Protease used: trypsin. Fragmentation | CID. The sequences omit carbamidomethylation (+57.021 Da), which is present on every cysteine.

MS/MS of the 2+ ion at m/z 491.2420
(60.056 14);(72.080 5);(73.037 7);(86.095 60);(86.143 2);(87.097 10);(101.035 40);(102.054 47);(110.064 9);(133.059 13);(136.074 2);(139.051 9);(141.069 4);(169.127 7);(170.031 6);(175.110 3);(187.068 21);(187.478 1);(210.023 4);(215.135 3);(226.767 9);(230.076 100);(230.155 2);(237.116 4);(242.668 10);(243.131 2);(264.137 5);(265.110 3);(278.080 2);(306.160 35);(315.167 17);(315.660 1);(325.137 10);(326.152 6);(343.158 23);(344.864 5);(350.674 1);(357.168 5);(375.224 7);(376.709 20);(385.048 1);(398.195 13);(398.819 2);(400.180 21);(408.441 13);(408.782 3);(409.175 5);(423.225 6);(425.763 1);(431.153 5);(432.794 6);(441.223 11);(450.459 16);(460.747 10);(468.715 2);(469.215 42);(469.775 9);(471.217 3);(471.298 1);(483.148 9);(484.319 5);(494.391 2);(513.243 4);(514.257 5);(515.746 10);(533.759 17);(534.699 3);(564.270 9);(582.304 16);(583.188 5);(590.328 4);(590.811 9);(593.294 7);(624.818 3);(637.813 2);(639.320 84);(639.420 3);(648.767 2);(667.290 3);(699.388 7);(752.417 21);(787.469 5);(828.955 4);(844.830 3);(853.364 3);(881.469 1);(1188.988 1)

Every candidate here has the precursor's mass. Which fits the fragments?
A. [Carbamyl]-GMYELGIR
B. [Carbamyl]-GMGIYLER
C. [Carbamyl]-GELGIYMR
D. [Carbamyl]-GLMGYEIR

Option: C; peptide: [Carbamyl]-GELGIYMR. Count of matched b and y ions: 3 for A, 3 for B, 12 for C and 3 for D.

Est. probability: 90%
Explained peaks:
86.095 → immonium L/I
101.035 → b1
102.054 → immonium E
136.074 → immonium Y
230.076 → b2
243.131 → EL internal
306.160 → y2
315.167 → a3
343.158 → b3
376.709 → y6^2
400.180 → b4
441.223 → y7^2
469.215 → y3
582.304 → y4
639.320 → y5
752.417 → y6
881.469 → y7